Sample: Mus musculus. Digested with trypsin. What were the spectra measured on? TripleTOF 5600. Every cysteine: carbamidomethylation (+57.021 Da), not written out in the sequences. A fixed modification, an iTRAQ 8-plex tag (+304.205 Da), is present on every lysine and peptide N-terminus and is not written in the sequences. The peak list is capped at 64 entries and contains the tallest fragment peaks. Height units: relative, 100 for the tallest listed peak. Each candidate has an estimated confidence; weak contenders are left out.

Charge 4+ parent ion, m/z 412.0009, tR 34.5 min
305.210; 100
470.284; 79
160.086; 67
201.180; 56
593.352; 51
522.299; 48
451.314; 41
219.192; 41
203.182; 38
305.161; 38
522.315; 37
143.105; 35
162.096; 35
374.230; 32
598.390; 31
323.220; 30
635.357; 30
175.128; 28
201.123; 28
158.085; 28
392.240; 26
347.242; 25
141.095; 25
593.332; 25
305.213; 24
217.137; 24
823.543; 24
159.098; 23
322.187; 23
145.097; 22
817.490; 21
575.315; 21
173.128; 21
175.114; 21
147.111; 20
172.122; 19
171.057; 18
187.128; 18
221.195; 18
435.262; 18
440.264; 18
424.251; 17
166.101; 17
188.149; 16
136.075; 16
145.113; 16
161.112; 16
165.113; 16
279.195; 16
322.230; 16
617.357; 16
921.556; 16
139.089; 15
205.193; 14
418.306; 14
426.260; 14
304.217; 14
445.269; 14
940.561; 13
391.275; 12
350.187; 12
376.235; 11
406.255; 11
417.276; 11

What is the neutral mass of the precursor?
Neutral mass: 1643.974 Da; formula: (m/z − 1.00728) × 4.

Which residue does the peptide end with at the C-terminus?
Arginine (R).

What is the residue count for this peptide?
Number of residues: 9.

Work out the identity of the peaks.
175.114 y1; 322.187 y2; 435.262 y3; 522.299 y4; 593.332 y5; 392.240 b1; 470.284 b3++; 305.161 y2-NH3; 575.315 y5-H2O; 921.556 b3-H2O; 305.210 tag ion

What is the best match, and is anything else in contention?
{"SKDIASLFR": "firm"}

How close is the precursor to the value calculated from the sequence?
m/z calculated: 412.0028. Resulting error: -4.6 ppm.

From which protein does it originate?
Phosphoinositide 3-kinase regulatory subunit 4 (Pik3r4, Q8VD65), residues 735 to 743.